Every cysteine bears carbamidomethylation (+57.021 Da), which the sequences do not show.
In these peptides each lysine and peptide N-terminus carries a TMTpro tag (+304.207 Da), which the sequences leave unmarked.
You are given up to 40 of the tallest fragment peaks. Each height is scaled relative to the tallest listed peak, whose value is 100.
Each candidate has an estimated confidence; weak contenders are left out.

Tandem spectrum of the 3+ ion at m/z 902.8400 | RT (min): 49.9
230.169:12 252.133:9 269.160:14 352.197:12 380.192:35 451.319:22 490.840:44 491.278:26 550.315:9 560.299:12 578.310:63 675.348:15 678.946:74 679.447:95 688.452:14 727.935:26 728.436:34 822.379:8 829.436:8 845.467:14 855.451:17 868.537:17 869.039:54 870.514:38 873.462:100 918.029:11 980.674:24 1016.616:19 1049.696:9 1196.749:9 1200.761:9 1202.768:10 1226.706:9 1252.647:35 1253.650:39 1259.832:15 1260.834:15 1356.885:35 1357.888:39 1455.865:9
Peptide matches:
- GESPPTPPGQPPIS[Phospho]PKK, probability 99%
PTMs: phosphorylation on S14; Chemical formula: C101[13C]21H200N23[15N]6O36P; Calculated mass: 2705.4975 Da; Precursor error: +0.2 ppm; Explained intensity: 76%; Measured neutral mass: 2705.498 Da; Order taken from the database: G1-E2, P4-T6, P7-Q10, P11-S14, P15-K16
Marked peaks: 873.462 b6, 679.447 y7-H3PO4²⁺ isotope, 678.946 y7-H3PO4²⁺, 578.310 b3, 490.840 y3²⁺, 1253.650 b10 isotope, 1357.888 y7-H3PO4 isotope, 380.192 internal-PPGQ, 1252.647 b10, 1356.885 y7-H3PO4, 728.436 y7²⁺ isotope, 727.935 y7²⁺, 491.278 b2, 980.674 y3, 451.319 y1, 868.537 y11-H3PO4²⁺, 855.451 b6-H2O, 1260.834 y6-H3PO4 isotope, 1259.832 y6-H3PO4, 845.467 a6, 560.299 b3-H2O, 550.315 a3, 252.133 internal-PPG, 1049.696 y4-H3PO4

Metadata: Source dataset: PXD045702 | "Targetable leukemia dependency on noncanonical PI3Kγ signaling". The sample material stems from Homo sapiens. Conditions of this sample: extract: phosphopeptide enrichment (Fe-NTA). The digesting enzyme was trypsin. MS2 spectra: HCD, acquired on Orbitrap Fusion Lumos.